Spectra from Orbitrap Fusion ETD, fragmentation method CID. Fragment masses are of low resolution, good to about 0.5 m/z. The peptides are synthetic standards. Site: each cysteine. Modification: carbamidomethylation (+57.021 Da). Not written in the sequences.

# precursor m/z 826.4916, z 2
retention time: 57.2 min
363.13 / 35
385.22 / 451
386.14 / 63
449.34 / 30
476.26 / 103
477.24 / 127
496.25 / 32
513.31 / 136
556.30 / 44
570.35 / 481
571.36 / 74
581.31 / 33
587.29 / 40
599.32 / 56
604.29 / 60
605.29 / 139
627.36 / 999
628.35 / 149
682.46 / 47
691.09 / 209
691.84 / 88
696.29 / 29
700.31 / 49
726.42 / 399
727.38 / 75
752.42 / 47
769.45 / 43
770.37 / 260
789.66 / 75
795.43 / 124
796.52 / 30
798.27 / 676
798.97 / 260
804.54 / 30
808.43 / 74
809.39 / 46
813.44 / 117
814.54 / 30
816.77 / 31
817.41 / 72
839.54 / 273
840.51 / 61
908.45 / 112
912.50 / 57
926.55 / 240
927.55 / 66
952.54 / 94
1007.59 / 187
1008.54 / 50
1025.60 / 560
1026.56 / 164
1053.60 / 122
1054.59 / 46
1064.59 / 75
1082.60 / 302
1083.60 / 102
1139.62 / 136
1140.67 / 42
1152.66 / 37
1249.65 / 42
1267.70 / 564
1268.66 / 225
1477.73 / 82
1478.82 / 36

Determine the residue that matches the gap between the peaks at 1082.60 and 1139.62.
For a gap of 57.02, the match is glycine (G), with residue mass 57.02.

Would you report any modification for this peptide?
The answer is no.

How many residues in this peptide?
It has 16 residues.

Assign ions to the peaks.
| m/z | ion |
|---|---|
| 513.31 | y4 |
| 570.35 | y5 |
| 627.36 | y6 |
| 726.42 | y7 |
| 839.54 | y8 |
| 952.54 | y9 |
| 477.24 | y9²⁺ |
| 1053.60 | y10 |
| 1152.66 | y11 |
| 1267.70 | y12 |
| 798.27 | y15²⁺ |
| 599.32 | b6 |
| 700.31 | b7 |
| 813.44 | b8 |
| 926.55 | b9 |
| 1025.60 | b10 |
| 1082.60 | b11 |
| 1139.62 | b12 |
| 1477.73 | b15 |
| 496.25 | y4-NH3 |
| 581.31 | b6-H2O |
| 682.46 | b7-H2O |
| 795.43 | b8-H2O |
| 908.45 | b9-H2O |
| 1007.59 | b10-H2O |
| 1064.59 | b11-H2O |
| 385.22 | y3 or b4 |
| 817.41 | precursor-H2O²⁺ |
| 628.35 | y6 13C |
| 727.38 | y7 13C |
| 796.52 | b8-H2O 13C |
| 814.54 | b8 13C |
| 840.51 | y8 13C |
| 927.55 | b9 13C |
| 1008.54 | b10-H2O 13C |
| 1026.56 | b10 13C |
| 1083.60 | b11 13C |
| 1140.67 | b12 13C |
| 1268.66 | y12 13C |
| 1478.82 | b15 13C |

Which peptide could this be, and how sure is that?
GILTDVTLLVGGQPLR - 99%

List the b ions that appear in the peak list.
b6, b7, b8, b9, b10, b11, b12 and b15.

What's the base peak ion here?
Identity of m/z 627.36: y6 - the last 6 residues (GGQPLR), charge 1+.

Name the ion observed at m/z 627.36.
Assignment for m/z 627.36: y6, i.e. the last 6 residues (GGQPLR), charge 1+.